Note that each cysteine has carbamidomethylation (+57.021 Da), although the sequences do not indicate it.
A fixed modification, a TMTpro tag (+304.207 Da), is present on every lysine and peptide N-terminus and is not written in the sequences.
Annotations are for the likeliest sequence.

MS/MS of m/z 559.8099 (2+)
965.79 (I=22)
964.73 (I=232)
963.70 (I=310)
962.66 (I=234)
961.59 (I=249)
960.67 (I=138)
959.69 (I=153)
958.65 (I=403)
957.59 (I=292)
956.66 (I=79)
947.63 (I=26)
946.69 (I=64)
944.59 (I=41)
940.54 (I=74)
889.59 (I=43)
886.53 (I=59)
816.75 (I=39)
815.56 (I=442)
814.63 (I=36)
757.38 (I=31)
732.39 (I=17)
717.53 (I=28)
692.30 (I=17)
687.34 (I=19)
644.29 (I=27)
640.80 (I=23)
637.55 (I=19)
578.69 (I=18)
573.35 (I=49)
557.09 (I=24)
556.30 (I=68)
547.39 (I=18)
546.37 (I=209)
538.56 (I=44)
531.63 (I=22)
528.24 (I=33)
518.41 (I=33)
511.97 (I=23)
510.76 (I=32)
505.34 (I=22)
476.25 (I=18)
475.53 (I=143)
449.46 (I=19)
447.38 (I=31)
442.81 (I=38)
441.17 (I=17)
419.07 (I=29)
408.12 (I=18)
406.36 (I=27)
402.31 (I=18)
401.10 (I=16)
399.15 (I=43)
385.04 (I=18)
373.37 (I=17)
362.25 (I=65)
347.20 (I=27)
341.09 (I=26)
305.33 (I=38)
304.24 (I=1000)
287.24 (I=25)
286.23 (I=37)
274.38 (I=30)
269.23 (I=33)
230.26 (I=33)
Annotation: y2 = 304.24, y5 = 573.35, y6 = 644.29, y7 = 757.38, b1 = 362.25, b2 = 475.53, b3 = 546.37, b6 = 815.56, b7 = 944.59, y2-18 = 286.23, y5-17 = 556.30, a2 = 447.38, a3 = 518.41, b3 M+1 = 547.39, b6 M+1 = 816.75
Peptide candidates: {"GIAPGDER": "99%"}
Precursor mass error: +0.0 ppm | Matched intensity: 41% | Bond coverage: 5 of 7 | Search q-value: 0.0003 | Source protein: DNA-dependent protein kinase catalytic subunit (PRKDC, P78527) | Organism: Homo sapiens | Residues the ladder does not order: P4-D6

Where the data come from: Biological source: Homo sapiens. Proteins were digested with trypsin. Mass spectrometer: Orbitrap Eclipse. Fragmentation method: HCD. MS2 resolution: low (0.5 m/z tolerance).